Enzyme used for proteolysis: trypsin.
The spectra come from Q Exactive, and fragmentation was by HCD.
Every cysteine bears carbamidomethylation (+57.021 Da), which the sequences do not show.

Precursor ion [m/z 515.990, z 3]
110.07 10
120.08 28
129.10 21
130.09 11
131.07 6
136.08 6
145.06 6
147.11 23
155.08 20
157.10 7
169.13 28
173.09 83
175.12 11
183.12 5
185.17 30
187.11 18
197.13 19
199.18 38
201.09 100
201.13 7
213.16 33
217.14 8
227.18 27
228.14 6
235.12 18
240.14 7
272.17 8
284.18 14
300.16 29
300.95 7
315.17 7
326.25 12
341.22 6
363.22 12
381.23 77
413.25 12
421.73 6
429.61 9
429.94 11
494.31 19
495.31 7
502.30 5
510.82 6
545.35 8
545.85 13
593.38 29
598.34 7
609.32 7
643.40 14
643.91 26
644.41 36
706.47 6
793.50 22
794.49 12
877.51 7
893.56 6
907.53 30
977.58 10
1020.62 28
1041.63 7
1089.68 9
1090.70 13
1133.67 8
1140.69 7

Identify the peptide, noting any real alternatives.
AEVLILNSIVLPHK - 99%

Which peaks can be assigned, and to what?
110.07 [Imm-H]; 129.10 [y1-H2O]; 130.09 [y1-NH3]; 147.11 [y1]; 173.09 [a2]; 183.12 [int. SI-H2O]; 185.17 [int. VL-CO]; 199.18 [int. LI-CO]; 201.09 [b2]; 201.13 [int. SI]; 213.16 [int. VL]; 227.18 [int. LI]; 228.14 [int. LN]; 235.12 [int. PH]; 284.18 [y2]; 300.16 [b3]; 315.17 [int. LNS]; 326.25 [int. VLI]; 341.22 [int. ILN]; 363.22 [y3-H2O]; 381.23 [y3]; 413.25 [b4]; 494.31 [y4]; 510.82 [y9²⁺]; 593.38 [y5]; 706.47 [y6]; 793.50 [y7]; 907.53 [y8]; 1020.62 [y9]

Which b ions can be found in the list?
b2, b3 and b4.

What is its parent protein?
Mannose-1-phosphate guanylyltransferase regulatory subunit alpha (GMPPA, Q96IJ6), residues 395 to 408.

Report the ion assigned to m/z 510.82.
m/z 510.82 is assigned as y9²⁺, that is, the last 9 residues (LNSIVLPHK), charge 2+.